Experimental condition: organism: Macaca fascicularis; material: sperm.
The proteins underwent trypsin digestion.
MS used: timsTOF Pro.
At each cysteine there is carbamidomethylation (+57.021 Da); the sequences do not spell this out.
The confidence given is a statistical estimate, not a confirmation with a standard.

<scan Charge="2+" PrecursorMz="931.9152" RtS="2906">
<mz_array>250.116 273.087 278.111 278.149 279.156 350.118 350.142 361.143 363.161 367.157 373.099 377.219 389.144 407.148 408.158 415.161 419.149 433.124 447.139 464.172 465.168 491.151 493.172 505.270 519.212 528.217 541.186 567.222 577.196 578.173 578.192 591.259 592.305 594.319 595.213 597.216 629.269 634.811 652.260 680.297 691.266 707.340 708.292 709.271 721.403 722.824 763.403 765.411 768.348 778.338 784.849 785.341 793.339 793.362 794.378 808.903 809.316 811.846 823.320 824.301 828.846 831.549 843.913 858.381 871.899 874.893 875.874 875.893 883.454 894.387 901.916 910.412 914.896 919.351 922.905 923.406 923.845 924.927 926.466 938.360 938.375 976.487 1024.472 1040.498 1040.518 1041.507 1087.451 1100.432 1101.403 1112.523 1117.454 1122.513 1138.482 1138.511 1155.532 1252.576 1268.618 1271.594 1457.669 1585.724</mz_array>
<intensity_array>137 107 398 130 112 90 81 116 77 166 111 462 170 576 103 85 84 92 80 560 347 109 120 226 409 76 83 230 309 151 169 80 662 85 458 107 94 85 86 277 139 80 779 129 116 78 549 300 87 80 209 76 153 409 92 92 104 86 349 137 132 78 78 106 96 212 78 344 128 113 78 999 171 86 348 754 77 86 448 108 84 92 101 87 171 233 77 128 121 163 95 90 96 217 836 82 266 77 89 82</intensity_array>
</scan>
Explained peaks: 278.149 [y2 +MK], 377.219 [y3 +V], 505.270 [y4 +Q], 592.305 [y5 +S], 763.403 [y6 +K(carb)], 926.466 [y7 +Y], 1040.518 [y8 +N], 1155.532 [y9 +D], 1268.618 [y10 +I], 634.811 [y10++], 1585.724 [y13 +EGM], 793.362 [y13++], 874.893 [y14++ +Y], 278.111 [b2 +NY], 407.148 [b3 +E], 464.172 [b4 +G], 595.213 [b5 +M], 708.292 [b6 +I], 823.320 [b7 +D], 1100.432 [b9 +NY], 793.339 [b13++], 1138.511 [y9-NH3], 784.849 [y13-NH3++], 389.144 [b3-H2O], 447.139 [b4-NH3], 577.196 [b5-H2O], 578.192 [b5-NH3], 691.266 [b6-NH3], 919.351 [b8-H2O], 250.116 [a2], 680.297 [a6], 922.905 [precursor-H2O++], 923.406 [precursor-NH3++]
Sequences that fit:
  NYEGMIDNYK(carb)SQVMK - 0.90
Modified residues: carbamylation on K10 | Precursor mass error: -9.7 ppm | Explained intensity: 55% | Cleavages seen: 13 of 14 | Measured neutral mass: 1861.816 Da | Residues the ladder does not order: M14-K15